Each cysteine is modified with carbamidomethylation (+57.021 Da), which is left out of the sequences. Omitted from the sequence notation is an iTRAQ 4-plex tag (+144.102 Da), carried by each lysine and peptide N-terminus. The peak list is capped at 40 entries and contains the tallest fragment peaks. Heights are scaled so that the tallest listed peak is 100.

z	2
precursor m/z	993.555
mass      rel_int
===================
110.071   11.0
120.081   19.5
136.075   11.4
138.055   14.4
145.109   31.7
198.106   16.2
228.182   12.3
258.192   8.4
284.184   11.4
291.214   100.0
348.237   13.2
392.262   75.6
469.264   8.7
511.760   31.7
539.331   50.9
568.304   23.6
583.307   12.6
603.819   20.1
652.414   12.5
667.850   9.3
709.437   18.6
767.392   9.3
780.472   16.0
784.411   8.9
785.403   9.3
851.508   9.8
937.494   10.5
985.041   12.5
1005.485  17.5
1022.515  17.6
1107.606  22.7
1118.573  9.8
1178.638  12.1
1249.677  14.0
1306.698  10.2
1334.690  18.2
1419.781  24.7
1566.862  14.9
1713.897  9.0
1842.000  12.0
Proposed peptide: RANNTTYGLAAGLFTK
Match confidence: very high
Modifications: only the fixed ones
Formula: C83[13C]6H144N24[15N]2O25
Intensity explained: 72%
Bond coverage: 8 of 15
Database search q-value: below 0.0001
Order not shown by the fragments: R1-G8
Peak identities:
291.214  y(1)+ +K
392.262  y(2)+ +T
539.331  y(3)+ +F
652.414  y(4)+ +L
709.437  y(5)+ +G
780.472  y(6)+ +A
851.508  y(7)+ +A
1022.515  b(8)+
511.760  b(8)++
568.304  b(9)++ +L
603.819  b(10)++ +A
1334.690  b(12)+ +AG
667.850  b(12)++
469.264  b(3)-NH3+
583.307  b(4)-NH3+
784.411  b(6)-H2O+
785.403  b(6)-NH3+
1005.485  b(8)-NH3+
1118.573  b(9)-NH3+
1306.698  a(12)+
985.041  precursor-NH3++
120.081  imm. F
136.075  imm. Y
145.109  intact tag

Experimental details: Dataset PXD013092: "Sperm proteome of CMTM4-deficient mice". The biological material was derived from Mus musculus. Recorded for this sample: material: sperm; itraq mix: Cmtm4 knockout and wild type. Proteins were subjected to digestion with trypsin. The instrument in this experiment was Q Exactive.